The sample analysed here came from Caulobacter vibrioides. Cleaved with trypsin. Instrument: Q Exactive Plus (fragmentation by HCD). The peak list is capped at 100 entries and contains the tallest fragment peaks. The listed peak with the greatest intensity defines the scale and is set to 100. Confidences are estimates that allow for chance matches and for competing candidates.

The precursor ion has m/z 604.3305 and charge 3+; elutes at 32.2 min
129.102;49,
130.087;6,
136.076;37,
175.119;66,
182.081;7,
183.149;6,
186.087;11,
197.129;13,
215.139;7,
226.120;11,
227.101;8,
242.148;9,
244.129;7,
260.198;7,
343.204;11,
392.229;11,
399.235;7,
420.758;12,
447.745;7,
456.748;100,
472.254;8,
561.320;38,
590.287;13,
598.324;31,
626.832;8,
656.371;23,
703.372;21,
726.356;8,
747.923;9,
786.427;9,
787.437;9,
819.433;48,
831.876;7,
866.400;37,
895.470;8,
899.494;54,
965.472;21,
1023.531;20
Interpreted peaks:
175.119 y(1)
590.287 y(5)
703.372 y(6)
899.494 y(8)
561.320 y(14)^3
399.235 b(3)
456.748 b(7)^2
895.470 b(7)-17
447.745 b(7)-18^2
215.139 a(2)
598.324 parent-18^3
197.129 int(PV)
Ranking:
#1 EIRLERDPVITQADR (confidence 0.90)
Elemental formula: C76H131N25O26
Share of listed intensity explained: 48%
Backbone bonds with an ion: 6 of 14
Organism: Caulobacter vibrioides
Observed mass: 1809.970 Da
Order taken from the database: I2-R3, L4-D7, P8-V9, T11-D14